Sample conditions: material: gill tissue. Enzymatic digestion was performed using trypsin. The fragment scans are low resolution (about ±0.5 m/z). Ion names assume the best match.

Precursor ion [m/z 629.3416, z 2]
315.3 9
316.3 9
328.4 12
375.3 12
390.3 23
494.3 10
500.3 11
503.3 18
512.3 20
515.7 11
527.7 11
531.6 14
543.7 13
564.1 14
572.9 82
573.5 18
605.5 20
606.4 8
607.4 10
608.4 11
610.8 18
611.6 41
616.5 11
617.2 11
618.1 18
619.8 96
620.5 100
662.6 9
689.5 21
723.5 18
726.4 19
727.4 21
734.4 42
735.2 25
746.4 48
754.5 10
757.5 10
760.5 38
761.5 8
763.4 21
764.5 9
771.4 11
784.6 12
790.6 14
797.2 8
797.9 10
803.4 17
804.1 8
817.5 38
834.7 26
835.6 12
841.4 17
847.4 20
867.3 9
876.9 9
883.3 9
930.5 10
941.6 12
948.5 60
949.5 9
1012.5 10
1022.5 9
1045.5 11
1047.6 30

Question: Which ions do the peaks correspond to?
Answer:
689.5: y7
746.4: y8
817.5: y9
930.5: y10
1045.5: y11
512.3: b5
727.4: b8
1012.5: b11
494.3: b5-18
608.4: b7-18
620.5: precursor-18^2+

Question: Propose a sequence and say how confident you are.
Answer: VLDIAGGTGDLAR
Reliability: firm

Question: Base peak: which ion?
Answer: m/z 620.5, ion precursor-18^2+, the whole peptide after loss of water.

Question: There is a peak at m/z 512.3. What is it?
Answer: m/z 512.3: b5, the first 5 residues (VLDIA), charge 1+.